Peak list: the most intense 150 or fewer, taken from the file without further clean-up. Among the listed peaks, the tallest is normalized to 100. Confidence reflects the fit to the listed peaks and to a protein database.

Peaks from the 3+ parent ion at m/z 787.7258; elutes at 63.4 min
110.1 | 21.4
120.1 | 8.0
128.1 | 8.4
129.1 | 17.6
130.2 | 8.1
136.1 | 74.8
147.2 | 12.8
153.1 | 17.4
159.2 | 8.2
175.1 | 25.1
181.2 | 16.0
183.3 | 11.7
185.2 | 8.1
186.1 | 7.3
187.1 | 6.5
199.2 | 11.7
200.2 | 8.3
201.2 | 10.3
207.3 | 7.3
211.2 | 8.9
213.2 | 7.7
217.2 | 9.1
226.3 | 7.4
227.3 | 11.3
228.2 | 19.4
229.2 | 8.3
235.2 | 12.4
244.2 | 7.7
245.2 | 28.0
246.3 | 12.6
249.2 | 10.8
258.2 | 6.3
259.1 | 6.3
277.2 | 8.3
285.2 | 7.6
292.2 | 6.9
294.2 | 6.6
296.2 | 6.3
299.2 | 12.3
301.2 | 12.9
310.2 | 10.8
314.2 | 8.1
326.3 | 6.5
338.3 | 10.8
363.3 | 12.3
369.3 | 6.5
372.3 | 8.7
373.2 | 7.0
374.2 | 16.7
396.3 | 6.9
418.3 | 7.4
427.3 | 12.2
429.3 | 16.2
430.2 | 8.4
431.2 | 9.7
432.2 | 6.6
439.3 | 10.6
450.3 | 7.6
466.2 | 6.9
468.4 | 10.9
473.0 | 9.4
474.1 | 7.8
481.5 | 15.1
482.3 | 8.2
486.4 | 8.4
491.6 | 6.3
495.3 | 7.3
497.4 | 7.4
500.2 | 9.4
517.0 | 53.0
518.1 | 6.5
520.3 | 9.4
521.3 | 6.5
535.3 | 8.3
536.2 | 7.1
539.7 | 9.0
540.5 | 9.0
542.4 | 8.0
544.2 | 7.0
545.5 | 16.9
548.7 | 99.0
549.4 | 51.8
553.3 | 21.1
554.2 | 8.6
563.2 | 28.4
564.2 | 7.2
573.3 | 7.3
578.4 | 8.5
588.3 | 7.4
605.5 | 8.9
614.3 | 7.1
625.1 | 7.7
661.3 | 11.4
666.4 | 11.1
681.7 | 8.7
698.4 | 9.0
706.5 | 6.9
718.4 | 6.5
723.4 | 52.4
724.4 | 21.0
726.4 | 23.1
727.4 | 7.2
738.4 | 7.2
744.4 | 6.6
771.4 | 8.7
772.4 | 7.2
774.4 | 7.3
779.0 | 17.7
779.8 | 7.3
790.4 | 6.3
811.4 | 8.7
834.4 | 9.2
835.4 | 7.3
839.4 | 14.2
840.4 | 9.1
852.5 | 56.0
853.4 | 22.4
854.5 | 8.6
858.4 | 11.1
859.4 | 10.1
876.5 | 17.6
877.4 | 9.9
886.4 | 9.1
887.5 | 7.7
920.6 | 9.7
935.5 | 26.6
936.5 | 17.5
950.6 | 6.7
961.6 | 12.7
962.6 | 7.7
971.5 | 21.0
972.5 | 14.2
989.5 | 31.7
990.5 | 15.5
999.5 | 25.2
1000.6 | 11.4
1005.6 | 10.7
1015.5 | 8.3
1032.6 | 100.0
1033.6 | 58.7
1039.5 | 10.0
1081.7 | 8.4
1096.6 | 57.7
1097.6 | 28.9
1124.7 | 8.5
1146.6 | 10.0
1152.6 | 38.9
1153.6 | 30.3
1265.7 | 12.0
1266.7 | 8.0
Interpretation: LNAQPHGASLYLPM[Oxidation]EGLNTYR
Confidence in the match: medium, 65%
Could also be: INAQPHGASLYLPM[Oxidation]EGLNTYR (very low, 35%)
The I/L forms fit the peaks equally well.
Annotated peaks (first sequence): {"175.1": "y1", "338.3": "y2", "439.3": "y3", "553.3": "y4", "666.4": "y5", "723.4": "y6", "852.5": "y7", "999.5": "y8", "1096.6": "y9", "548.7": "y9++", "605.5": "y10++", "1124.7": "y20++", "228.2": "b2", "299.2": "b3", "427.3": "b4", "661.3": "b6", "718.4": "b7", "876.5": "b9", "989.5": "b10", "495.3": "b10++", "1152.6": "b11", "1265.7": "b12", "535.3": "y4-H2O", "834.4": "y7-H2O", "971.5": "b10-H2O", "110.1": "imm H", "136.1": "imm Y", "554.2": "y4 13C", "724.4": "y6 13C", "853.4": "y7 13C", "877.4": "b9 13C", "972.5": "b10-H2O 13C", "990.5": "b10 13C", "1000.6": "y8 13C", "1097.6": "y9 13C", "1153.6": "b11 13C", "1266.7": "b12 13C"}

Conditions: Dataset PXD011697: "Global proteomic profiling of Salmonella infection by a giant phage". The origin of the sample is Salmonella phage SPN3US. Conditions of this sample: material: cells; medium: M9CA medium with glucose. The peptides come from proteins digested with trypsin. Instrument: Orbitrap Fusion Lumos. Fragment tolerance: 0.5 m/z.